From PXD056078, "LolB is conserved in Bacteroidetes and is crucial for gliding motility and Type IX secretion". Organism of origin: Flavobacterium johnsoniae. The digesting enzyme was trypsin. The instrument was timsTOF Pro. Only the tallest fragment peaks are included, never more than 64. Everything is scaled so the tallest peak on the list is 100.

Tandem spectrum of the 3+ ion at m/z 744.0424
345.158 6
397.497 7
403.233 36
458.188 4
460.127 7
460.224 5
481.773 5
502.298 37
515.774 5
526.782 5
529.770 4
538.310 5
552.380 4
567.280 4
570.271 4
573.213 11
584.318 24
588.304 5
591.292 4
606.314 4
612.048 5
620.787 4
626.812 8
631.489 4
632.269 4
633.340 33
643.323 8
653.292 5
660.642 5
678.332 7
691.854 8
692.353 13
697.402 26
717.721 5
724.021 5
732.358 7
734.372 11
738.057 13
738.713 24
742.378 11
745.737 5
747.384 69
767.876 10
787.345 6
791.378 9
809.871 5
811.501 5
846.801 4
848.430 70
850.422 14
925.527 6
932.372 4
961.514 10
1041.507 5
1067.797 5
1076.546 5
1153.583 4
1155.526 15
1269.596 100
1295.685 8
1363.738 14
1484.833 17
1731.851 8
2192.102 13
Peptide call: KPLNMILDDGGDLTNMVIDR
Probability correct: 0.99
Molecular formula: C94H160N26O32S2; Monoisotopic mass: 2229.1133 Da; Error: -3.6 ppm; Bonds covered: 11 of 19; Protein match: Adenosylhomocysteinase (ahcY, A5FJK3); Position in protein: 129-148; Taxon: Flavobacterium johnsoniae; Neutral mass: 2229.105 Da; Residues the ladder does not order: K1-M5, L7-D8, D9-G10, I18-R20
Assigned peaks: 345.16 = int(NMV), 403.23 = y3, 460.22 = int(LTNM), 502.30 = y4, 529.77 = y9-H2O++, 567.28 = y10++, 584.32 = b5, 633.34 = y5, 691.85 = b13++, 692.35 = b13++ iso1, 697.40 = b6, 742.38 = b14++, 747.38 = y6, 848.43 = y7, 925.53 = b8, 961.51 = y8, 1076.55 = y9, 1269.60 = b12